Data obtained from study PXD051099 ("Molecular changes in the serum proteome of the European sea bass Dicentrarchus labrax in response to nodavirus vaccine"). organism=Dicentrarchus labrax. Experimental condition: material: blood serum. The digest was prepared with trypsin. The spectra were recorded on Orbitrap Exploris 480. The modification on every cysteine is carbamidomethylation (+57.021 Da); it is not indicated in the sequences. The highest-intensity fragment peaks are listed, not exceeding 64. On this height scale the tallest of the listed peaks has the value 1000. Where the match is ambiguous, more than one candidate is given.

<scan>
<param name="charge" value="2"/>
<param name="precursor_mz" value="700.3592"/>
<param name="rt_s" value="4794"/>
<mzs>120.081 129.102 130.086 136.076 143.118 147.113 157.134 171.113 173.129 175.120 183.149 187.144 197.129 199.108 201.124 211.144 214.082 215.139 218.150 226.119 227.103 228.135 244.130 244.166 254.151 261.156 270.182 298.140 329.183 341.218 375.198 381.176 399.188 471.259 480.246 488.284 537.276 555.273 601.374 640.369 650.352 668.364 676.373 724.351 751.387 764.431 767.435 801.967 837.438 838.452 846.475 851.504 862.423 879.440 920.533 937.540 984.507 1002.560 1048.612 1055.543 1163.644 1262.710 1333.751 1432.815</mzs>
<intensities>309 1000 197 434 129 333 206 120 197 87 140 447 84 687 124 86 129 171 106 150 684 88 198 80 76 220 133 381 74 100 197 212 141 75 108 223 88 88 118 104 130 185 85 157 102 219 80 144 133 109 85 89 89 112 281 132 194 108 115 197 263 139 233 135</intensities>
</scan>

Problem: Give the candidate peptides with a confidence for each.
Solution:
#1 GSSIAFLYDIDAK (prob. 0.99)

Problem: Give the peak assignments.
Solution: 147.113 y1 +K, 218.150 y2 +A, 724.351 y6, 837.438 y7 +L, 984.507 y8 +F, 1055.543 y9 +A, 676.373 b7, 129.102 y1-H2O, 130.086 y1-NH3, 201.124 y2-NH3, 214.082 b3-H2O, 120.081 imm(F), 136.076 imm(Y)

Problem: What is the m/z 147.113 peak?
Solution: mz=147.113; ion=y1; description=the last residue (K), charge 1+

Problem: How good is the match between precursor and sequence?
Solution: We calculate m/z 700.3588, so the error is +0.5 ppm.

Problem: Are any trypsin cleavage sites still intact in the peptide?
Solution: No missed sites.